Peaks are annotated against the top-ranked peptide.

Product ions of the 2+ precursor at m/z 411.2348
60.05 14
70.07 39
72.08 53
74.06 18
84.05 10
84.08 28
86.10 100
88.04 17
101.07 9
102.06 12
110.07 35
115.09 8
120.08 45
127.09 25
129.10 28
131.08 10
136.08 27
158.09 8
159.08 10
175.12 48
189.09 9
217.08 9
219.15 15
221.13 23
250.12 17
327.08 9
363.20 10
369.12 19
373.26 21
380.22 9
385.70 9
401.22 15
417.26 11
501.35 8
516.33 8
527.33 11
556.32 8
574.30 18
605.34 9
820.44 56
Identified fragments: y1 = 175.12; y3 = 417.26; y4 = 516.33; b2 = 159.08; y1-NH3 = 158.09; a2 = 131.08; imm(V) = 72.08; imm(T) = 74.06; imm(F) = 120.08
Peptide: GTFVK[Carbamyl]AR (60%); else another sequence or form (40%)
Observed mass: 820.455 Da

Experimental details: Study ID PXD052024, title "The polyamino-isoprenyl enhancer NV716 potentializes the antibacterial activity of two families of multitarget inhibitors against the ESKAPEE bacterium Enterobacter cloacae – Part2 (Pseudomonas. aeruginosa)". The sample originates from Pseudomonas aeruginosa BWHPSA046. Sample conditions: strain: PAO1; material: total cell lysate; extract: streptavidin enrichment of desthiobiotin-clicked proteins. Proteolytic enzyme: trypsin. Measured on Q Exactive Plus. Charge deconvolution was applied to those fragments whose charge was readable.